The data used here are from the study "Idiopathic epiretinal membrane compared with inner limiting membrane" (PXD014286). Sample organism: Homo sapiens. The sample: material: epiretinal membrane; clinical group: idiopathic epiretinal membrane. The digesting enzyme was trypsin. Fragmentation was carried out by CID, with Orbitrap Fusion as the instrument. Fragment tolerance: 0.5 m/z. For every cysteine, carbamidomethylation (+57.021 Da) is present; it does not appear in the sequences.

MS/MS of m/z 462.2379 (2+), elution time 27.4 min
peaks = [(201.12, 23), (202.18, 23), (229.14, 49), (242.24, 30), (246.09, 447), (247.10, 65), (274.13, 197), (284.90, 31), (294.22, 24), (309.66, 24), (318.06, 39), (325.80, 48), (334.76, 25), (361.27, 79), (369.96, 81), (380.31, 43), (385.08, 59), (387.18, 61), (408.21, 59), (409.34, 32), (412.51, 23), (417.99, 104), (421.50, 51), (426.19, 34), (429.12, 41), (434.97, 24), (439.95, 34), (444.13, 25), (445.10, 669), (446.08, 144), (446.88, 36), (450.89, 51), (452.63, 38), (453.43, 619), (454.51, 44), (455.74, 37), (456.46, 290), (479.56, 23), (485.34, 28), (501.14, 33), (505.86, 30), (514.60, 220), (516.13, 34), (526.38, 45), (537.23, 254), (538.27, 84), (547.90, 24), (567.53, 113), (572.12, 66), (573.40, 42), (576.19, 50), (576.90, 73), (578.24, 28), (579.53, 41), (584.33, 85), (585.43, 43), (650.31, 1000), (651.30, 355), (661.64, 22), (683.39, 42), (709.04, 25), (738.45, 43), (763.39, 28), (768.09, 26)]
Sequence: CIIENFK
Conf.: 95%
Modified residues: only the fixed ones | Calculated monoisotopic mass: 922.4582 Da | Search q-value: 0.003 | From protein: Retinaldehyde-binding protein 1 (RLBP1, P12271) | Position in protein: 199-205 | Measured neutral mass: 922.461 Da | Termini: one end was not made by the enzyme | Order not fixed by the main ion series: F6-K7
Fragment annotation:
294.22	y2 +FK
408.21	y3 +N
537.23	y4 +E
650.31	y5 +I
763.39	y6 +I
274.13	b2 +CI
387.18	b3 +I
516.13	b4 +E
246.09	a2
453.43	parent-H2O++
538.27	y4 iso1
651.30	y5 iso1